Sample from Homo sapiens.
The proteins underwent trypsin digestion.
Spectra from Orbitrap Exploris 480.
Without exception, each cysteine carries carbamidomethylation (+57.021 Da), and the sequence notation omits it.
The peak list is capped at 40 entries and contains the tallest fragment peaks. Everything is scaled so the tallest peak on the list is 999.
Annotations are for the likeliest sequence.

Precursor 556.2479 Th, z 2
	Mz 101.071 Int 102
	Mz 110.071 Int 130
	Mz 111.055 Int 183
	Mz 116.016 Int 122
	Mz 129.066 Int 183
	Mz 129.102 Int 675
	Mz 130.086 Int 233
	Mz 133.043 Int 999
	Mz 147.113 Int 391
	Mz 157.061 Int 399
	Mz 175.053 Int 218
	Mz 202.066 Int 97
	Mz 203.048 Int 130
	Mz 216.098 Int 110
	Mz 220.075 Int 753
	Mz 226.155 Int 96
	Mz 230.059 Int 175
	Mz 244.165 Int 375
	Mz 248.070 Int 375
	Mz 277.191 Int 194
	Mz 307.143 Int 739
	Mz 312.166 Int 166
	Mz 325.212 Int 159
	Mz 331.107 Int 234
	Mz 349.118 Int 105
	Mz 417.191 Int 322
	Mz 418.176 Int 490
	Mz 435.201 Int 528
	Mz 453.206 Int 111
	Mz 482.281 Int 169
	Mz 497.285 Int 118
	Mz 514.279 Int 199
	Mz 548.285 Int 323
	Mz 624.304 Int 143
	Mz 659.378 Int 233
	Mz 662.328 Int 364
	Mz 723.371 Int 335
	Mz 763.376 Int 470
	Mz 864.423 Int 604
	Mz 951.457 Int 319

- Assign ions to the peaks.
  101.071 imm Q | 129.102 y1-H2O | 130.086 y1-NH3 | 133.043 a1 | 147.113 y1 | 216.098 internal TN | 220.075 a2 | 230.059 b2-H2O | 248.070 b2 | 307.143 y2 | 331.107 b3-H2O | 349.118 b3 | 417.191 y3-H2O | 418.176 y3-NH3 | 435.201 y3 | 548.285 y4 | 662.328 y5 | 763.376 y6 | 864.423 y7 | 951.457 y8

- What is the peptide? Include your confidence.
  CSTTNIQCK [99%]